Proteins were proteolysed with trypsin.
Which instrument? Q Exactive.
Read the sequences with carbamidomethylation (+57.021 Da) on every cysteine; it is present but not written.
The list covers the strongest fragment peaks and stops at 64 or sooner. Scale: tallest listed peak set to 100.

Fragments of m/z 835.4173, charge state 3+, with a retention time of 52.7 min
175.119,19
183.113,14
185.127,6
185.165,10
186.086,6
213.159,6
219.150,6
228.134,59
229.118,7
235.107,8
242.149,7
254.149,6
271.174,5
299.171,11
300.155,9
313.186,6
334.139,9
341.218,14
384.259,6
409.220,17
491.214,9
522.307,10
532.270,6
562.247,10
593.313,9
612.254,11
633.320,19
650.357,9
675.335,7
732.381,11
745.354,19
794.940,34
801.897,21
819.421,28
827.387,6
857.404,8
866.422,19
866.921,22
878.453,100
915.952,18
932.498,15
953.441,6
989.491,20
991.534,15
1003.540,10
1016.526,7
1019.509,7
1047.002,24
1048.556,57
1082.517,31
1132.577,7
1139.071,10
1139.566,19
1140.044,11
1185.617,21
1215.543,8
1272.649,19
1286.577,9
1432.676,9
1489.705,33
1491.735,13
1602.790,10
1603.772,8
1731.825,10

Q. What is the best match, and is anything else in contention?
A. GAVLADFVEIGCSHGLPMQISFR, 99%

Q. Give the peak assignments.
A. 175.119 is y1 | 409.220 is y3 | 522.307 is y4 | 650.357 is y5 | 878.453 is y7 | 991.534 is y8 | 1048.556 is y9 | 1185.617 is y10 | 593.313 is y10^2+ | 1272.649 is y11 | 1432.676 is y12 | 1489.705 is y13 | 745.354 is y13^2+ | 1602.790 is y14 | 801.897 is y14^2+ | 1731.825 is y15 | 866.422 is y15^2+ | 915.952 is y16^2+ | 989.491 is y17^2+ | 1047.002 is y18^2+ | 1082.517 is y19^2+ | 1139.071 is y20^2+ | 228.134 is b3 | 341.218 is b4 | 857.404 is y15-H2O^2+ | 185.127 is int(LA) | 185.165 is int(VL-CO) | 213.159 is int(VL) | 229.118 is int(VE) | 235.107 is int(SF) | 242.149 is int(QI) | 300.155 is int(LAD) | 334.139 is int(ADF) | 491.214 is int(DFVE) | 866.921 is y15^2+ isotope | 1139.566 is y20^2+ isotope

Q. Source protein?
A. DNA sliding clamp PCNA (TGGT1_320110, A0A125YZR7), residues 216 to 238.